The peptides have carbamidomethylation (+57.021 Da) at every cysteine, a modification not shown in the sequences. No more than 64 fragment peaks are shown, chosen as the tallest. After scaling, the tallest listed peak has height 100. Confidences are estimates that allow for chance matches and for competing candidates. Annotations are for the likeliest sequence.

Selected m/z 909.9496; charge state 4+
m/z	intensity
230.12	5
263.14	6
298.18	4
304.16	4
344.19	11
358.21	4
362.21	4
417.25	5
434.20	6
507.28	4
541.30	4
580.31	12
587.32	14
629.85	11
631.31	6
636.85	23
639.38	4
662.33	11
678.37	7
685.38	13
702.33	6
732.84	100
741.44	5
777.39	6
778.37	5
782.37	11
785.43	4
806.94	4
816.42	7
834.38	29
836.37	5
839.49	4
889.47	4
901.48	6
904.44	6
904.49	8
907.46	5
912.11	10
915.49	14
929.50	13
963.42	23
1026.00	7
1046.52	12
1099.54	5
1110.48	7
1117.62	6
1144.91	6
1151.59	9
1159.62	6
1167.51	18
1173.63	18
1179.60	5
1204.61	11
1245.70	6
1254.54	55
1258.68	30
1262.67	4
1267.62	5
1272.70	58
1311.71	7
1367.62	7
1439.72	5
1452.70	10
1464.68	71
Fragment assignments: 230.12 (y2 +PN), 358.21 (y3 +K), 639.38 (y6 +PLA), 1439.72 (y14), 777.39 (b6), 1204.61 (b11), 1026.00 (b19²⁺), 1099.54 (b20²⁺ +F), 929.50 (b8-H2O)
Peptide: FEHLHLLGEGAPPDATFFAFPQTESGNSPLAKPN (possible)
Precursor neutral mass: 3635.769 Da

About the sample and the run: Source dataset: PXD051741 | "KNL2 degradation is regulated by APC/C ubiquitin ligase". The sample comes from Arabidopsis thaliana. Proteins were proteolysed with trypsin. MS instrument: maXis.